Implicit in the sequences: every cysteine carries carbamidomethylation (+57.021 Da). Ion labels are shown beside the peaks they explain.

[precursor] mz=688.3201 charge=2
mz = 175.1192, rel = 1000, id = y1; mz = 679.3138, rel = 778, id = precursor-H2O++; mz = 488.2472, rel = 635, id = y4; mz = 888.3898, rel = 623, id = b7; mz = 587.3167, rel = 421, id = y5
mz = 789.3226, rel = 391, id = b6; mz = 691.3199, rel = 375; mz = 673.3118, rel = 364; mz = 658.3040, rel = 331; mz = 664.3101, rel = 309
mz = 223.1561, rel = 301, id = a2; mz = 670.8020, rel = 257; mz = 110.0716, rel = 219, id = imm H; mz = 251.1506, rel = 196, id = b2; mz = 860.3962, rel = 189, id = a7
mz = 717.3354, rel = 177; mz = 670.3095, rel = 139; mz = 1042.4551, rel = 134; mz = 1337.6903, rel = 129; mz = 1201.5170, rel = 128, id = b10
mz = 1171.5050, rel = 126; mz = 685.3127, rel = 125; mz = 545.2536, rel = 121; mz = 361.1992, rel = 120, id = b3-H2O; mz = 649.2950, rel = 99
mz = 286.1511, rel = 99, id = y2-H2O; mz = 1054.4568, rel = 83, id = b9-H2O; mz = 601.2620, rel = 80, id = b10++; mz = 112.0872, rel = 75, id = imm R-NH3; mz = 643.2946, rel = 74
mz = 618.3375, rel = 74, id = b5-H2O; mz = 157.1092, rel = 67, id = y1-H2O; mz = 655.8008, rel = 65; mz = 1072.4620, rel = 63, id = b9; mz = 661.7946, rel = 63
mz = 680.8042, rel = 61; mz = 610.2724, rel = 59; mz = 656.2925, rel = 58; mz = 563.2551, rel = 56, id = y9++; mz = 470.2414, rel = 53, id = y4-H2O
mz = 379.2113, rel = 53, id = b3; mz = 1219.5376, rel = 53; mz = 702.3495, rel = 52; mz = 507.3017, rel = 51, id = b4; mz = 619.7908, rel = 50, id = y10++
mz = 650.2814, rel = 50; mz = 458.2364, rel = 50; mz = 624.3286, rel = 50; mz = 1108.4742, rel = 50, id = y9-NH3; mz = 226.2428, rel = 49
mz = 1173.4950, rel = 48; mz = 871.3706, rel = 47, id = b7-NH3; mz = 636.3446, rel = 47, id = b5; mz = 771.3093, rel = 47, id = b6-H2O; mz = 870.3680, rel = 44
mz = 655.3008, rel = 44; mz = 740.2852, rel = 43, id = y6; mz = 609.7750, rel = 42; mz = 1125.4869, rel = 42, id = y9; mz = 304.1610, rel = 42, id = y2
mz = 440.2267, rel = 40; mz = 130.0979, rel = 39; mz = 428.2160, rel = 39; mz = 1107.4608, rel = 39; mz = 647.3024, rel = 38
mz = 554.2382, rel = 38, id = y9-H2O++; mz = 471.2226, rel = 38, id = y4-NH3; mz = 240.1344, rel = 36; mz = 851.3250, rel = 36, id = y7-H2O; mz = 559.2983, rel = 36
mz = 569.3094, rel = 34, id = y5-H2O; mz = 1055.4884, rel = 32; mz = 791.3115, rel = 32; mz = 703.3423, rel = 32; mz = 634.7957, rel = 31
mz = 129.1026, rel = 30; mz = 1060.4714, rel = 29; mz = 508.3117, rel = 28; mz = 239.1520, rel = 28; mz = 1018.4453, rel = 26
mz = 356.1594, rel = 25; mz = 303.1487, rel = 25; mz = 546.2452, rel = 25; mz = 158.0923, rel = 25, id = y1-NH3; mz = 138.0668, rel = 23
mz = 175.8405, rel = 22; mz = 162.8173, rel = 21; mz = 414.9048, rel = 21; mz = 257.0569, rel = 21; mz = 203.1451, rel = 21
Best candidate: HIQKEDVPSER plus a potassium ion in place of a proton (+37.956 Da), site not determined
Probability correct: 90%
From protein: Alpha-S1-casein (CSN1S1, P02662)
Species: Bos taurus

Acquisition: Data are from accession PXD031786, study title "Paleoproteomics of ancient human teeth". In terms of species, the sample is from Homo sapiens. Experimental condition: material: ancient tooth. Digestion enzyme: trypsin. Acquired on Orbitrap Exploris 480.